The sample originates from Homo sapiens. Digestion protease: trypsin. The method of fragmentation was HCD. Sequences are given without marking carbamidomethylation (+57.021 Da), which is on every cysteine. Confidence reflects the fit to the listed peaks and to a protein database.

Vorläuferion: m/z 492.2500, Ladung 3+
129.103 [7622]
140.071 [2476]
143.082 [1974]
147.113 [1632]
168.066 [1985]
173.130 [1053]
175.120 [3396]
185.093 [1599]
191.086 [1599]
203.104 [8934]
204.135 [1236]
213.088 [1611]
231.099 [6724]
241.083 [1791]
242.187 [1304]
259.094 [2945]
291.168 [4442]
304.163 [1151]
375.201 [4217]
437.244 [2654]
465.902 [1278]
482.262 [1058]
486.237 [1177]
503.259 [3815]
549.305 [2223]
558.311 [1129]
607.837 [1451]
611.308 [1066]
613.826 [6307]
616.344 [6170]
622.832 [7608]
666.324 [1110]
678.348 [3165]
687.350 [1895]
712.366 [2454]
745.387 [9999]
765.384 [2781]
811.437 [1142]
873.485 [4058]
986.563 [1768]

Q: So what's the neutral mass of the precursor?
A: Taking the proton mass 1.00728 off the m/z and then multiplying by 3 gives 1473.728 Da.

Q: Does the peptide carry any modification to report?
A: Yes, record deamidation on Q2.

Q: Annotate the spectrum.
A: y1 +R 175.120, y2 +E 304.163, y3 +A 375.201, y4 +Q 503.259, y5 +L 616.344, y6 +E 745.387, y7 +K 873.485, y7^2 437.244, y8 +L 986.563, y9^2 +E 558.311, y10^2 +E 622.832, y11^2 +Q(deam) 687.350, b2 +TQ(deam) 231.099, y4-NH3 486.237, y9-H2O^2 549.305, y10-H2O^2 613.826, y11-H2O^2 678.348, b2-H2O 213.088, a2 203.104, int(Q(deam)E-H2O) 241.083, int(LK) 242.187, int(Q(deam)E) 259.094

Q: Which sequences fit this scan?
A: TQ(deam)EELKELQAER, 90%

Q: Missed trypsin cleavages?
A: n = 1; after K6.

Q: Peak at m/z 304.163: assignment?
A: m/z 304.163, ion y2, the last 2 residues (ER), charge 1+.